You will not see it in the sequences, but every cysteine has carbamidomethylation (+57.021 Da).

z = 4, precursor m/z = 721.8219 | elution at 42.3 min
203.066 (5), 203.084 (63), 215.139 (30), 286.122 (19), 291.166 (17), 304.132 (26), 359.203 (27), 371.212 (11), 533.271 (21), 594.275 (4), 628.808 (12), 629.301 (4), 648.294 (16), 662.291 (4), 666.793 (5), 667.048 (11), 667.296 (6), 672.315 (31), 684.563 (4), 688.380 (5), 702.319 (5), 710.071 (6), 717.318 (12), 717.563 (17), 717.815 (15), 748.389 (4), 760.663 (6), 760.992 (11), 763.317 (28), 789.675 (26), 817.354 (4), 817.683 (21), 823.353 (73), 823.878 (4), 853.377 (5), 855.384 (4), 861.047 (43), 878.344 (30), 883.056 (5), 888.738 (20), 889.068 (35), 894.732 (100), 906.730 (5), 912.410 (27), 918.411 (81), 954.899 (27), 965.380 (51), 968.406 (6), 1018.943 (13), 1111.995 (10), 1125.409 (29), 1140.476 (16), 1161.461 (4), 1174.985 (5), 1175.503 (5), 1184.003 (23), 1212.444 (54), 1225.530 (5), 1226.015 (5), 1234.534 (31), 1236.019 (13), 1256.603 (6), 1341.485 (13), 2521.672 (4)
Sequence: MATLTSGGEKPNKDLESCSDDDNQGSK, probability 99%
Modified residues: only the fixed ones
Chemical formula: C113H186N34O50S2
Intensity explained: 74%
Protein: G patch domain-containing protein 4 (GPATCH4, Q5T3I0)
Residues: 112-138
Order not shown by the fragments: G7-E9, P11-L15, N23-Q24, G25-K27
Peak annotations: SD internal 203.066, b2 203.084, TL internal 215.139, b3-H2O 286.122, y3 291.166, b3 304.132, y5 533.271, y6 648.294, p-H2O^4 717.318, p-NH3^4 717.563, p-NH3^4 iso1 717.815, y21^3 760.663, y21^3 iso1 760.992, y7 763.317, y22^3 789.675, y23^3 823.353, y24^3 861.047, y8 878.344, y25^3 894.732, y26^3 918.411, y17^2 954.899, y9 965.380, y18^2 1018.943, y10 1125.409, y21^2 1140.476, y22-H2O^2 1174.985, y22^2 1184.003, y11 1212.444, y23-H2O^2 1225.530, y23-NH3^2 1226.015, y23^2 1234.534, y12 1341.485

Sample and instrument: Species: Homo sapiens. Experimental condition: strain: HEK293T; material: cells. Digestion protease: trypsin. Peptide fragmentation: HCD.